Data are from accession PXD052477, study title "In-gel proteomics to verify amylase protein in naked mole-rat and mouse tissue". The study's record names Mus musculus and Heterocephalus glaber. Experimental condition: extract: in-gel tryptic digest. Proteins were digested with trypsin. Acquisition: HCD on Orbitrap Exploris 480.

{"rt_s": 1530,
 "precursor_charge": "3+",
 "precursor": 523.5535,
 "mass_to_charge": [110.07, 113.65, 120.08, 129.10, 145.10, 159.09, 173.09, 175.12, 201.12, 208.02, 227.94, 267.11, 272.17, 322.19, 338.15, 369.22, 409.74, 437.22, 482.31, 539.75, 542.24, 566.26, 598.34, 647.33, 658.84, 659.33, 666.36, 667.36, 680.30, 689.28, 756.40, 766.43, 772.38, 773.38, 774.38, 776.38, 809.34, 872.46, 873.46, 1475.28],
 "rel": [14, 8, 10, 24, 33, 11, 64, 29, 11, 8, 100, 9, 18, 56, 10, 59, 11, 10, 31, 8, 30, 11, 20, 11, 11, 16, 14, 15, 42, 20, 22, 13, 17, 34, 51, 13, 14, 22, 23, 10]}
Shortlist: {"Q[Deamidated]HAFGM[Oxidation]AENEDFR": "very strong, 98%"}
Precursor mass error: +1.6 ppm; Cleavages seen: 10 of 12
Assignments: {"322.19": "y2", "680.30": "y5", "542.24": "b5", "175.12": "y1", "689.28": "b6", "110.07": "imm H", "809.34": "y6", "566.26": "y4", "120.08": "imm F", "338.15": "b3", "437.22": "y3", "267.11": "b2"}